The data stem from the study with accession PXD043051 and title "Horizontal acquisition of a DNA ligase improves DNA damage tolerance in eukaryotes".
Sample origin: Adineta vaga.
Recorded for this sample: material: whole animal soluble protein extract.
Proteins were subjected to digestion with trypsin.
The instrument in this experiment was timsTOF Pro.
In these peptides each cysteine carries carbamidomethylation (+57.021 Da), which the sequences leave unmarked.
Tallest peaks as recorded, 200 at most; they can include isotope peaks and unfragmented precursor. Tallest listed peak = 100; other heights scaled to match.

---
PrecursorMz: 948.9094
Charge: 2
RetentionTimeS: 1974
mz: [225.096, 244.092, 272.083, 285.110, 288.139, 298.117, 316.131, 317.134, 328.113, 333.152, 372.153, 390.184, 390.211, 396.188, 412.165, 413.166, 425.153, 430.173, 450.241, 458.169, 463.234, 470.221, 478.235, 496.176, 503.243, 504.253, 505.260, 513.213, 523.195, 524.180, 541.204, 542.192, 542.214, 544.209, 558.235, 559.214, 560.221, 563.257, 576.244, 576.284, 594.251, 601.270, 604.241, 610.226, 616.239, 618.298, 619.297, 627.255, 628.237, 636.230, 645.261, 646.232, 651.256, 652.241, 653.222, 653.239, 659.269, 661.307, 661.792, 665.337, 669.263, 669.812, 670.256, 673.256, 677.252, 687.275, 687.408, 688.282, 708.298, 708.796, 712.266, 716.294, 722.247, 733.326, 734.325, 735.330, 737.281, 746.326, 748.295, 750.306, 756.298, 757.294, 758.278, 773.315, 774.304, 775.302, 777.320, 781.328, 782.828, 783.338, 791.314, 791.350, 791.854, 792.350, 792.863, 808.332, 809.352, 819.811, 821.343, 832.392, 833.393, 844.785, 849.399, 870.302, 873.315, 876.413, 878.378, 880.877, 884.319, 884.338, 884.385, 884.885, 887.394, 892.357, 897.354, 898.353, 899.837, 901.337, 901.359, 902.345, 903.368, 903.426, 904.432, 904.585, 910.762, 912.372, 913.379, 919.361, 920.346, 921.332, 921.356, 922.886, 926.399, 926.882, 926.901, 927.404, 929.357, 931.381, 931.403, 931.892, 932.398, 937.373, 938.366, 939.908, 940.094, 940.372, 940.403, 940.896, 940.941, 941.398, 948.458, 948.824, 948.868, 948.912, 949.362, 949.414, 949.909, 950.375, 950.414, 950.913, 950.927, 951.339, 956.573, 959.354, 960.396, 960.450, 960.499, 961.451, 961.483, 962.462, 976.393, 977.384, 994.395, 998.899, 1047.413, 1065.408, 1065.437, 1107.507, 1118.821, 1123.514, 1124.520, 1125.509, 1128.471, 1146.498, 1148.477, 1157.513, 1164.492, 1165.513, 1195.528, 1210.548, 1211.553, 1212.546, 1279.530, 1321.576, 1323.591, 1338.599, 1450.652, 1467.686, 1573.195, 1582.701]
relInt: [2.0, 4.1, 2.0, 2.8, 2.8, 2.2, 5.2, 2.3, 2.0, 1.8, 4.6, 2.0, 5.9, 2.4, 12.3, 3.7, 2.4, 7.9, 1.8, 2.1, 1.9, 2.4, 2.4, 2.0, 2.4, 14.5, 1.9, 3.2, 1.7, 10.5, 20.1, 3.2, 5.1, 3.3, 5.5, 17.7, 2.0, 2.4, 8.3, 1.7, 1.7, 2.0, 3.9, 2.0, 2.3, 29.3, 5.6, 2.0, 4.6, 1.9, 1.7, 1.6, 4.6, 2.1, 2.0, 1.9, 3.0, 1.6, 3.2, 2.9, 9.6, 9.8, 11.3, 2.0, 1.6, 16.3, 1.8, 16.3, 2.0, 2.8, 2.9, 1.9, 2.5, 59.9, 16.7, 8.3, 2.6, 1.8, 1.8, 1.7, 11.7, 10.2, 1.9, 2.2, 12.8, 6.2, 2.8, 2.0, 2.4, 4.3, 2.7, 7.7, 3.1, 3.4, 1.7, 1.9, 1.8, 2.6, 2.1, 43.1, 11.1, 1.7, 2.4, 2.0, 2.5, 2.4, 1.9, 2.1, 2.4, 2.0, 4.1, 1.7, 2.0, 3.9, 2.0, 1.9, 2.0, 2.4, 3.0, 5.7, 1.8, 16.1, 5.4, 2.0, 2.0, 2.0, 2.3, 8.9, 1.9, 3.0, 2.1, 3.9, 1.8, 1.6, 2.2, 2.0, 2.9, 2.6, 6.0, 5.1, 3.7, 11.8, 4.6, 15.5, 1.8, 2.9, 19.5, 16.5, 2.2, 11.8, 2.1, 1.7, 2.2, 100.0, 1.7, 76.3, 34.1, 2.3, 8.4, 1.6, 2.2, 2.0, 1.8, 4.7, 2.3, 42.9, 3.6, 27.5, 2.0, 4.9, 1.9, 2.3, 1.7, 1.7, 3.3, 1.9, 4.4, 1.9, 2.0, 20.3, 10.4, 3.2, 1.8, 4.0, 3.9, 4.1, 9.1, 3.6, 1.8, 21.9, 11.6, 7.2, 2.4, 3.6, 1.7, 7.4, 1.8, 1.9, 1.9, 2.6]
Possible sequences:
- EWNEQSYGAVDNNSQR | 0.99
Molecular formula: C78H113N25O31 | Theoretical neutral mass: 1895.8034 Da | Precursor mass error: +0.4 ppm | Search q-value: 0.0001 | Observed mass: 1895.804 Da
Assigned peaks: 244.092 int. NE | 288.139 a2 | 298.117 b2-H2O | 316.131 b2 | 317.134 b2 iso1 | 372.153 int. NEQ | 390.211 y3 | 412.165 b3-H2O | 413.166 b3-H2O iso1 | 430.173 b3 | 504.253 y4 | 505.260 y4 iso1 | 541.204 b4-H2O | 542.192 b4-NH3 | 558.235 int. WNEQ | 559.214 b4 | 560.221 b4 iso1 | 601.270 y5-NH3 | 618.298 y5 | 619.297 y5 iso1 | 669.263 b5-H2O | 669.812 y12(2+) | 670.256 b5-NH3 | 687.275 b5 | 716.294 y6-NH3 | 733.326 y6 | 734.325 y6 iso1 | 735.330 y6 iso2 | 756.298 b6-H2O | 774.304 b6 | 775.302 b6 iso1 | 782.828 y14-NH3(2+) | 791.350 y14(2+) | 791.854 y14(2+) iso1 | 792.350 y14(2+) iso2 | 832.392 y7 | 833.393 y7 iso1 | 884.385 y15(2+) | 884.885 y15(2+) iso1 | 903.426 y8 | 904.432 y8 iso1 | 919.361 b7-H2O | 920.346 b7-NH3 | 921.356 b7-NH3 iso1 | 937.373 b7 | 939.908 parent-H2O(2+) | 940.403 parent-NH3(2+) | 948.912 parent(2+) | 949.414 parent(2+) iso1 | 949.909 parent(2+) iso2 | 950.414 parent(2+) iso3 | 960.450 y9 | 961.451 y9 iso1 | 962.462 y9 iso2 | 976.393 b8-H2O | 994.395 b8 | 1047.413 b9-H2O | 1065.437 b9 | 1123.514 y10 | 1124.520 y10 iso1 | 1146.498 b10-H2O | 1164.492 b10 | 1210.548 y11 | 1211.553 y11 iso1 | 1212.546 y11 iso2 | 1279.530 b11 | 1321.576 y12-NH3 | 1338.599 y12